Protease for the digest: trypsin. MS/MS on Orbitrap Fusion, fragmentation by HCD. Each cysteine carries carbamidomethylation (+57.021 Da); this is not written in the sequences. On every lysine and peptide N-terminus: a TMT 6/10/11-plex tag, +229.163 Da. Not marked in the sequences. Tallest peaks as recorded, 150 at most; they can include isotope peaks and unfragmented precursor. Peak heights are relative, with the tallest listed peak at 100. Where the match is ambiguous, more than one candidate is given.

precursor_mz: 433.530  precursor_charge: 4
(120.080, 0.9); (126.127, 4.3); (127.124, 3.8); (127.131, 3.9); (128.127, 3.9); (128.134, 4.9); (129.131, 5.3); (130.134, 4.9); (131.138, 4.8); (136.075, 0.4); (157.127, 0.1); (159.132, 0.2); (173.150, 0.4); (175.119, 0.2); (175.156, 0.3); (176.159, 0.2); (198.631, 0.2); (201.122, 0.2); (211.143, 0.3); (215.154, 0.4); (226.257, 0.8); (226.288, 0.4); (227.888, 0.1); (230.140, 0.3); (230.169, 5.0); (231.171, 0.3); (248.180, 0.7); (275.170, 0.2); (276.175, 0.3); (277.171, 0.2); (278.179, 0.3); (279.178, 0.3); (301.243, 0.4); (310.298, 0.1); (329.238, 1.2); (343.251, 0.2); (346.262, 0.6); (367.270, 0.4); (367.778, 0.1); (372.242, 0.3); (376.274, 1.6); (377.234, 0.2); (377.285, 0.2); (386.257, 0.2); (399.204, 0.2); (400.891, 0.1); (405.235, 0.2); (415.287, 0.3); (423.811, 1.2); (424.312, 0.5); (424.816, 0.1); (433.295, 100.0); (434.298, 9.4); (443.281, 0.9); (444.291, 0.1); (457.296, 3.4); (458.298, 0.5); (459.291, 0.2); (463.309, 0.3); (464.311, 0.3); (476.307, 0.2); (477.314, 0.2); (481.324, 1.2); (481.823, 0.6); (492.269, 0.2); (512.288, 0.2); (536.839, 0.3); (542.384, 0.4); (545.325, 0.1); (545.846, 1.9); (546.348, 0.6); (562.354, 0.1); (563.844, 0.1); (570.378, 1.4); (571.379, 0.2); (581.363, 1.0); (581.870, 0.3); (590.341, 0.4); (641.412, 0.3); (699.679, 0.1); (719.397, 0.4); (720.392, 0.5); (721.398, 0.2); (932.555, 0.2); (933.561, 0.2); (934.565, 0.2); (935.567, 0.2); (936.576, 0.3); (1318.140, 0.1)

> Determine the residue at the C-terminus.
That is lysine (K).

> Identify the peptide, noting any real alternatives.
VQLAEDLKK, 99%

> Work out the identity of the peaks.
129.131: reporter ion, 230.169: whole tag, 128.134: reporter ion, 130.134: reporter ion, 131.138: reporter ion, 126.127: reporter ion, 128.127: reporter ion, 127.131: reporter ion, 127.124: reporter ion, 457.296: b2+, 545.846: y5++, 376.274: y1+, 570.378: b3+, 481.324: y4++, 329.238: b1+, 423.811: y3++, 581.363: y6++, 481.823: y4++ iso1, 546.348: y5++ iso1, 424.312: y3++ iso1, 458.298: b2+ iso1, 367.270: y2++, 542.384: a3+, 301.243: a1+, 641.412: b4+, 536.839: y5-H2O++, 231.171: whole tag iso1, 571.379: b3+ iso1, 424.816: y3++ iso2

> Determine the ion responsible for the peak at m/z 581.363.
The annotation at m/z 581.363 is y6++, which stands for the last 6 residues (AEDLKK), charge 2+.

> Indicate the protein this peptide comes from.
Dynamin-like GTPase OPA1, mitochondrial (OPA1, O60313), residues 933 to 941.

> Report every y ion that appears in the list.
y1, y2, y3, y4, y5 and y6.